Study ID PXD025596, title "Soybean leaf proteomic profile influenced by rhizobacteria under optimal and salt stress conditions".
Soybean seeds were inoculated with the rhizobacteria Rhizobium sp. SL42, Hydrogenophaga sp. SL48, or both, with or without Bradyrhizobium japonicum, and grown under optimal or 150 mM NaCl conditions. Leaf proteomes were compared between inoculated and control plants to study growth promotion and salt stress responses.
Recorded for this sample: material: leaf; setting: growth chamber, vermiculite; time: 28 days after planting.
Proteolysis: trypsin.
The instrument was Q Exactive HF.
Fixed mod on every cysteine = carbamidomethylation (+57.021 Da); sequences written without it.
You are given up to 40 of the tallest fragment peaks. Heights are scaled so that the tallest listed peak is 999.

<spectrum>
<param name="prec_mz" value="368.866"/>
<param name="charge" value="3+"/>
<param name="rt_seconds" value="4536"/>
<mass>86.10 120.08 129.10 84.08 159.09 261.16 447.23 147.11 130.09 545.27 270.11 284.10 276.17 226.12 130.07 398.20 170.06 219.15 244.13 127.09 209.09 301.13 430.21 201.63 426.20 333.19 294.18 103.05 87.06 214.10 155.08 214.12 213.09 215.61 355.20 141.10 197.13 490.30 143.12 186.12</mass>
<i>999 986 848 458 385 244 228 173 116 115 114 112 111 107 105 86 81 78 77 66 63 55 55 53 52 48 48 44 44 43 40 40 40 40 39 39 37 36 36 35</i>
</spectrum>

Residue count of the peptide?
A total of 9 residues.

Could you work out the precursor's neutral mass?
It comes to 1103.576 Da, via (m/z − 1.00728) × 3.

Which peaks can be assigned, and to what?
[(86.10, "Imm-L/I"), (120.08, "Imm-F"), (129.10, "y(1)-H2O"), (84.08, "Imm-K-NH3"), (159.09, "Imm-W"), (261.16, "y(2)"), (447.23, "y(3)"), (147.11, "y(1)"), (130.09, "y(1)-NH3"), (545.27, "b(5)"), (270.11, "int GPD"), (276.17, "b(2)"), (398.20, "int KGPD"), (244.13, "y(2)-NH3"), (127.09, "int GP-CO"), (301.13, "int WN"), (430.21, "y(3)-NH3"), (333.19, "b(3)"), (87.06, "Imm-N"), (155.08, "int GP"), (213.09, "int PD"), (215.61, "y(3)-NH3++"), (186.12, "int KG")]

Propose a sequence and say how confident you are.
- FKGPDIWNK (confidence 0.99)

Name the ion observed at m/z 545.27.
Ion b(5) is the peak at m/z 545.27: the first 5 residues (FKGPD), charge 1+.

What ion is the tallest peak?
That's Imm-L/I at m/z 86.10, in other words the immonium ion of leucine or isoleucine.

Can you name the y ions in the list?
y1, y2 and y3.